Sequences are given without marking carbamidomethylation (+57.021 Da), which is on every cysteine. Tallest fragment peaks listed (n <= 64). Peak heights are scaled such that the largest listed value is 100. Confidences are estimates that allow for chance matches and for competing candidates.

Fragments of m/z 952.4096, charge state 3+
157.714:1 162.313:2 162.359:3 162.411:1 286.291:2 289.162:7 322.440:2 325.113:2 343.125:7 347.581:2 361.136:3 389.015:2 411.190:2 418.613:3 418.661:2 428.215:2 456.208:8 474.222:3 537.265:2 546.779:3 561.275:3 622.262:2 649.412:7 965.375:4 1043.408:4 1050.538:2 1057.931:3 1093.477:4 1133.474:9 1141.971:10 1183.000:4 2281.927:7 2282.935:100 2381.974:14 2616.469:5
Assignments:
- 2282.935: y20
- 2381.974: y21
- 1141.971: y20^2+
- 1133.474: b21^2+
- 456.208: b5-18
- 343.125: b4-18
- 289.162: y2
- 965.375: y8
- 1093.477: y9
- 1183.000: y21-17^2+
- 474.222: b5
- 1057.931: y18^2+
- 361.136: b4
Candidate: DGSTIVPAGHGSDYEEFKSQCADDNR
Conf.: 90%
Modified residues: only the fixed ones; Share of listed intensity explained: 74%; Cleavages seen: 8 of 25; Source protein: Coactosin-like protein (LOC113118236, A0A6P6RD08); Precursor neutral mass: 2854.207 Da

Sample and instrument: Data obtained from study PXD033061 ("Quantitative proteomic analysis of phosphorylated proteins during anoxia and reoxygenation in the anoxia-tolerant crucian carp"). The sample material stems from Carassius carassius. Recorded for this sample: material: brain; extract: phosphopeptides (TiO2 enrichment). Proteolytic enzyme: trypsin. Spectra from Q Exactive.